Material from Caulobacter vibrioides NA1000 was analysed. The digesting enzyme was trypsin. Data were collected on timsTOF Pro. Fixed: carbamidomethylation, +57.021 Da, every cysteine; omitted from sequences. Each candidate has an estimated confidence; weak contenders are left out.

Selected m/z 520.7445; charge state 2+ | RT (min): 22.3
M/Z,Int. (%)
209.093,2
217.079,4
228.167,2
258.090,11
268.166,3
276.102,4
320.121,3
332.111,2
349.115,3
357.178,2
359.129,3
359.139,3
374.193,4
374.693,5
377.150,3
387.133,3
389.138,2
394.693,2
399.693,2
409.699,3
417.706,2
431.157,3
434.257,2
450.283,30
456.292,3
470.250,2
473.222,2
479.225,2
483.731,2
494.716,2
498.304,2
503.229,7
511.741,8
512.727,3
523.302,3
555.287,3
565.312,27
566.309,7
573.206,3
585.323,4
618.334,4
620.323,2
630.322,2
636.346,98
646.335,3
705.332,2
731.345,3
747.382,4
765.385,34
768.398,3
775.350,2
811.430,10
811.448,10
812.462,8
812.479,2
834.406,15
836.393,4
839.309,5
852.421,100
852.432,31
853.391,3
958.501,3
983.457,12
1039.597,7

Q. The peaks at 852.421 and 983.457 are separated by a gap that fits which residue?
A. The peaks are 131.036 apart, matching methionine (M) with residue mass 131.040.

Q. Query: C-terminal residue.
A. R, arginine.

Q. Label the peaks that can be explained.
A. y3 +FKR (450.283), y4 +D (565.312), y5 +A (636.346), y6 +E (765.385), y7 +S (852.421), y8 +M (983.457), b3 +GMS (276.102), y5-H2O (618.334), y6-H2O (747.382), y6-H2O++ (374.193), y7-H2O (834.406), y7-H2O++ (417.706), b3-H2O (258.090), b4-H2O (387.133), b6-H2O (573.206), parent-H2O++ (511.741)

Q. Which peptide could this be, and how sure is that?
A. GMSEADFKR
Probability correct: 99%

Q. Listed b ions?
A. b3.